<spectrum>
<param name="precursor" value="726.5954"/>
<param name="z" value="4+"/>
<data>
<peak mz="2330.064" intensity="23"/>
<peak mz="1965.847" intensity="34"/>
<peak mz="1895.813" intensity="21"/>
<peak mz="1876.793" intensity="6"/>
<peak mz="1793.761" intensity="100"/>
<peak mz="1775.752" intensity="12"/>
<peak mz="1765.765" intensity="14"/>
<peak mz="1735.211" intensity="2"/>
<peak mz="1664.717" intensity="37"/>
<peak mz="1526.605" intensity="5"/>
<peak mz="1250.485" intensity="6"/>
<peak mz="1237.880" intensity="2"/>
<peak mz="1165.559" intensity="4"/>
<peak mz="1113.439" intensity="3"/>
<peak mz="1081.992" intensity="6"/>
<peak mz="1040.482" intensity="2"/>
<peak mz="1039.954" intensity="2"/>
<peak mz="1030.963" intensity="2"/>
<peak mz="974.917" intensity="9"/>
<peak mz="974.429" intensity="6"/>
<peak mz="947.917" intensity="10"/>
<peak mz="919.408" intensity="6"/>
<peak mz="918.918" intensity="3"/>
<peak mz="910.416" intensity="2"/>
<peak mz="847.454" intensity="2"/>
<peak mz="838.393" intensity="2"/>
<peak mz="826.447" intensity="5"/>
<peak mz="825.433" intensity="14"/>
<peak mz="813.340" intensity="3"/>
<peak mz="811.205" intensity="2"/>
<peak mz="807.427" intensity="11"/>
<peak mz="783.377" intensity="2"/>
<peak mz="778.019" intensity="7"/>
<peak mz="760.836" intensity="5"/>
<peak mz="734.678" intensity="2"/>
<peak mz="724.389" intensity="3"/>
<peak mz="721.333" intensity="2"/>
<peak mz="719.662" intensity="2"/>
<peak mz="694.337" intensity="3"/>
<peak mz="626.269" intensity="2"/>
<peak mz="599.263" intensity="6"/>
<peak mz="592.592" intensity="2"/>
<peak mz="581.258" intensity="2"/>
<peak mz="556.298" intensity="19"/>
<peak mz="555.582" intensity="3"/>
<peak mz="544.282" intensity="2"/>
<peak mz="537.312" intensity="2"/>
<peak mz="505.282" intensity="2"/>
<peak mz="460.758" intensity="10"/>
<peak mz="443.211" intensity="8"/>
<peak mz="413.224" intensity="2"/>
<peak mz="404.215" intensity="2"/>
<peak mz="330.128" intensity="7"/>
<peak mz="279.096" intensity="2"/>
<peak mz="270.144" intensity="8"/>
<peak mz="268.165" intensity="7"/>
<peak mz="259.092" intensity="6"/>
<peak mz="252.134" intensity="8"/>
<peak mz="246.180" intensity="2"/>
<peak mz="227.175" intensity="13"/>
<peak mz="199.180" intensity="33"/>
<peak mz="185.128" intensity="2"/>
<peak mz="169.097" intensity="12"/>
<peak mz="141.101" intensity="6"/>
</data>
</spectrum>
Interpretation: IIEEAPATIATPAVFEHMEQC(gsh)AVK
Reliability: fair
Observed mass: 2902.352 Da
Annotated peaks:
mz,ion
141.101,AP-CO internal
169.097,AP internal
185.128,IA internal
199.180,a2
227.175,b2
246.180,y2
252.134,PAT-H2O internal
259.092,EE internal
268.165,PAV internal
270.144,PAT internal
330.128,EEA internal
443.211,IEEA internal
556.298,b5
724.389,b7
807.427,b8-H2O
813.340,y11++
825.433,b8
947.917,y14++
974.429,y15-H2O++
974.917,y15-NH3++
1030.963,y16-H2O++
1039.954,y16++
1081.992,y17-NH3++
1113.439,y7
1250.485,y8
1526.605,y10
1775.752,y13-H2O
1793.761,y13
1876.793,y14-H2O
1965.847,y15
2330.064,y19-H2O

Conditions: The sample under study is from Homo sapiens. Recorded for this sample: strain: HCT116; material: cells; treatment: doxorubicin and biotin; dose: doxorubicin 1 µM; biotin 50 µM; time: 24 h; medium: McCoy's 5A with dialyzed FBS; extract: streptavidin enrichment of biotinylated proteins. For digestion, trypsin was used. Instrument: Q Exactive. Multiply charged fragments may be listed at their singly charged m/z, since the data were charge-deconvoluted.